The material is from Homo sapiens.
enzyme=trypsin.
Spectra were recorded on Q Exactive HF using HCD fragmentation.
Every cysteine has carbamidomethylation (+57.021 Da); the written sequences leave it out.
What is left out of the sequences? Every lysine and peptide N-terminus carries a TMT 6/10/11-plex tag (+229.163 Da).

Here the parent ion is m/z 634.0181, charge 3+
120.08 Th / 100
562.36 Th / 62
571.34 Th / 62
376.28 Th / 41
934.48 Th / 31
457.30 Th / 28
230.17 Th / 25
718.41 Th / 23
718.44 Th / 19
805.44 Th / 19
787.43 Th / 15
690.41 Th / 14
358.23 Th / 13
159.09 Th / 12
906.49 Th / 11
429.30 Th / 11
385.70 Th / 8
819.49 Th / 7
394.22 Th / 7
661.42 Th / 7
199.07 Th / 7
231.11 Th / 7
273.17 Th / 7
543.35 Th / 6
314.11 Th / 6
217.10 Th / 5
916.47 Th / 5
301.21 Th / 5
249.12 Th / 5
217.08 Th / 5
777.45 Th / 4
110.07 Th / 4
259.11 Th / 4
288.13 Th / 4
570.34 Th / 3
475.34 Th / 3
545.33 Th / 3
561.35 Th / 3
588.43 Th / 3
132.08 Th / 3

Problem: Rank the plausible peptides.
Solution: AGVNFSEFTGVWK
Posterior probability: 99%

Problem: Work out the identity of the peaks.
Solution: [(120.08, "immonium F"), (159.09, "immonium W"), (199.07, "internal-SE-H2O"), (217.08, "internal-SE"), (230.17, "tag ion"), (231.11, "internal-FT-H2O"), (249.12, "internal-FT"), (273.17, "y2-NH3 2+"), (301.21, "b1"), (358.23, "b2"), (376.28, "y1"), (429.30, "a3"), (457.30, "b3"), (543.35, "a4"), (545.33, "y2-NH3"), (562.36, "y2"), (571.34, "b4"), (661.42, "y3"), (690.41, "a5"), (718.41, "b5"), (718.44, "y4"), (777.45, "a6"), (787.43, "b6-H2O"), (805.44, "b6"), (819.49, "y5"), (906.49, "a7"), (916.47, "b7-H2O"), (934.48, "b7")]

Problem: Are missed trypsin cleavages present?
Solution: It has none.

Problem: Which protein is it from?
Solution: Programmed cell death protein 6 (PDCD6, O75340), residues 78 to 90.

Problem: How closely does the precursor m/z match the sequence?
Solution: Since the calculated m/z is 634.0172, the error works out to +1.5 ppm.